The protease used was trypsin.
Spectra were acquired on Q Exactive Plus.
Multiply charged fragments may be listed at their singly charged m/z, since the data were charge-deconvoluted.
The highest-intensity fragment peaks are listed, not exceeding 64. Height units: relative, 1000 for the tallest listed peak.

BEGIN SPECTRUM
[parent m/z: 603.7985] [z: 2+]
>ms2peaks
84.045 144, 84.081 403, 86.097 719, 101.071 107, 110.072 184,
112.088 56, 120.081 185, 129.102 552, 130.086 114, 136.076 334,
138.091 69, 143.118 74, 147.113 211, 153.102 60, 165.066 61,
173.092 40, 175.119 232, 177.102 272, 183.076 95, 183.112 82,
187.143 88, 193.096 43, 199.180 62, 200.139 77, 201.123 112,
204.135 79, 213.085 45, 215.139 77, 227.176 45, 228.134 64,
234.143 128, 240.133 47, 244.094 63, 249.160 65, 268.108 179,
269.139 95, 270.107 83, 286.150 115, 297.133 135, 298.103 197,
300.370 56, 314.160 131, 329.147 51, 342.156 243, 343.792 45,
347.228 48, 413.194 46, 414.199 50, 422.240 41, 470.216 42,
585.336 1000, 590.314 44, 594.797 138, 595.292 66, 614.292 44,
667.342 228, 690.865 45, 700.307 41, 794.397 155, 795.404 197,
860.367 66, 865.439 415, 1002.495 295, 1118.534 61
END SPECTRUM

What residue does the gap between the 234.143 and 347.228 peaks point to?
Taking the difference yields 113.085, in agreement with leucine or isoleucine (L/I), residue mass 113.084.

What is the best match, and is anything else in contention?
[Carbamidomethyl]-FHAGFAGDLSK, probability 0.85 / FH[Carbamidomethyl]AGFAGDLSK, probability 0.05
Positional isomers that this scan does not fully resolve.

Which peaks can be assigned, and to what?
84.081	Imm-K-NH3
86.097	Imm-L/I
110.072	Imm-H
120.081	Imm-F
129.102	y1-H2O
130.086	y1-NH3
147.113	y1
177.102	a1
234.143	y2
244.094	internal AGD
314.160	a2
342.156	b2
347.228	y3
413.194	b3
470.216	b4
590.314	y6
594.797	p-H2O²⁺
595.292	p-NH3²⁺
794.397	y8
860.367	b8
865.439	y9
1002.495	y10

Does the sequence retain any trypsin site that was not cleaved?
No, none.

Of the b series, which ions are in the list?
b2, b3, b4 and b8.